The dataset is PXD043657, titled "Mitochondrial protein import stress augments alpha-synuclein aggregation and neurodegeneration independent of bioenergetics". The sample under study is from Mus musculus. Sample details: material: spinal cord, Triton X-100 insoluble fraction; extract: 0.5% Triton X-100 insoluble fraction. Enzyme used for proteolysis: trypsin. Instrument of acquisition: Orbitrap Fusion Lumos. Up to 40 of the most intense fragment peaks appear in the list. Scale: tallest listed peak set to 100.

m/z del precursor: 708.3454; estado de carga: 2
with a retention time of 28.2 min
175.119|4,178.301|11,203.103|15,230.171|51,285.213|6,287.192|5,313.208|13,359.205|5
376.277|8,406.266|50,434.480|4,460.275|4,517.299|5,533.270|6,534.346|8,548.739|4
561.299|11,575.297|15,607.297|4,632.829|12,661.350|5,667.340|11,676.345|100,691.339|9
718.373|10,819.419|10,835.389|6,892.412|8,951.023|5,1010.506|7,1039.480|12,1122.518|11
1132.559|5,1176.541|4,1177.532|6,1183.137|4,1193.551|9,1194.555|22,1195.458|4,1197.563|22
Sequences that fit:
  [TMT6plex]-M[Oxidation]FGGSGTSSRPS: highly likely, 90%
PTMs: a TMT 6/10/11-plex tag on the N-terminus and oxidation on M1 | Calculated monoisotopic mass: 1414.6714 Da | Error: +3.4 ppm | Bonds covered: 7 of 11 | From protein: Vimentin (Vim, P20152) | Protein's organism: Mus musculus | Neutral mass: 1414.676 Da | Termini: one end was not made by the enzyme
Labelled peaks: {"203.103": "y2+", "230.171": "tag ion", "359.205": "y3+", "460.275": "b2-CH4SO+", "517.299": "b3-CH4SO+", "533.270": "y5+", "607.297": "b10++", "661.350": "b5-CH4SO+", "676.345": "precursor-CH4SO++", "691.339": "y7+", "718.373": "b6-CH4SO+", "819.419": "b7-CH4SO+", "835.389": "y9+", "892.412": "y10+", "1039.480": "y11+"}